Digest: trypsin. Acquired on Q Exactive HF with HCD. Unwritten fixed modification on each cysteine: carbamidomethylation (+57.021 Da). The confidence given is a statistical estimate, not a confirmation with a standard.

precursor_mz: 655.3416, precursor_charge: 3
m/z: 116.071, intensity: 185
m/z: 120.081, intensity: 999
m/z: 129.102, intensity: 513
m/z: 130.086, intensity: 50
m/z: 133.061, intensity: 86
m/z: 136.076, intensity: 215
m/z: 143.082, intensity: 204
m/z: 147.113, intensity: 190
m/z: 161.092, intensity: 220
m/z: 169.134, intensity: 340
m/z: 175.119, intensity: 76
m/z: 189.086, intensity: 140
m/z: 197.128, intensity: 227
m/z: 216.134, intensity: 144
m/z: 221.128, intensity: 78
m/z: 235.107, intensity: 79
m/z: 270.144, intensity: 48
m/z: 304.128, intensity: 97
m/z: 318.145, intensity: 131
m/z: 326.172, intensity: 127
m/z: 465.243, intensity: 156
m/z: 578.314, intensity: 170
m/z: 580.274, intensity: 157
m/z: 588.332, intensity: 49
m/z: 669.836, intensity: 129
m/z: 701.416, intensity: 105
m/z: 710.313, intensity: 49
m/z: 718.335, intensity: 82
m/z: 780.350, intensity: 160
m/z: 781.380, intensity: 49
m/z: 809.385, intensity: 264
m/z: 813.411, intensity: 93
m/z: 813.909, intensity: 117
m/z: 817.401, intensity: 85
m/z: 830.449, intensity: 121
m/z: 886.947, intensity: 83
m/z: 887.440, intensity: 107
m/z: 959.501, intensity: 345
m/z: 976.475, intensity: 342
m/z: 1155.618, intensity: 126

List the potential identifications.
MKETYGVPVEEIQEAIK
Confidence: 99%
Other contenders: none close

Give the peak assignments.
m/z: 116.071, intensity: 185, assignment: ?
m/z: 120.081, intensity: 999, assignment: ?
m/z: 129.102, intensity: 513, assignment: y1-H2O
m/z: 130.086, intensity: 50, assignment: y1-NH3
m/z: 133.061, intensity: 86, assignment: ?
m/z: 136.076, intensity: 215, assignment: imm Y
m/z: 143.082, intensity: 204, assignment: ?
m/z: 147.113, intensity: 190, assignment: y1
m/z: 161.092, intensity: 220, assignment: ?
m/z: 169.134, intensity: 340, assignment: ?
m/z: 175.119, intensity: 76, assignment: ?
m/z: 189.086, intensity: 140, assignment: ?
m/z: 197.128, intensity: 227, assignment: ?
m/z: 216.134, intensity: 144, assignment: ?
m/z: 221.128, intensity: 78, assignment: ?
m/z: 235.107, intensity: 79, assignment: ?
m/z: 270.144, intensity: 48, assignment: ?
m/z: 304.128, intensity: 97, assignment: ?
m/z: 318.145, intensity: 131, assignment: b5-H2O++
m/z: 326.172, intensity: 127, assignment: int. PVE
m/z: 465.243, intensity: 156, assignment: ?
m/z: 578.314, intensity: 170, assignment: y10++
m/z: 580.274, intensity: 157, assignment: ?
m/z: 588.332, intensity: 49, assignment: y5
m/z: 669.836, intensity: 129, assignment: ?
m/z: 701.416, intensity: 105, assignment: y6
m/z: 710.313, intensity: 49, assignment: b6
m/z: 718.335, intensity: 82, assignment: ?
m/z: 780.350, intensity: 160, assignment: ?
m/z: 781.380, intensity: 49, assignment: ?
m/z: 809.385, intensity: 264, assignment: b7
m/z: 813.411, intensity: 93, assignment: ?
m/z: 813.909, intensity: 117, assignment: ?
m/z: 817.401, intensity: 85, assignment: b14++
m/z: 830.449, intensity: 121, assignment: y7
m/z: 886.947, intensity: 83, assignment: ?
m/z: 887.440, intensity: 107, assignment: ?
m/z: 959.501, intensity: 345, assignment: y8
m/z: 976.475, intensity: 342, assignment: ?
m/z: 1155.618, intensity: 126, assignment: y10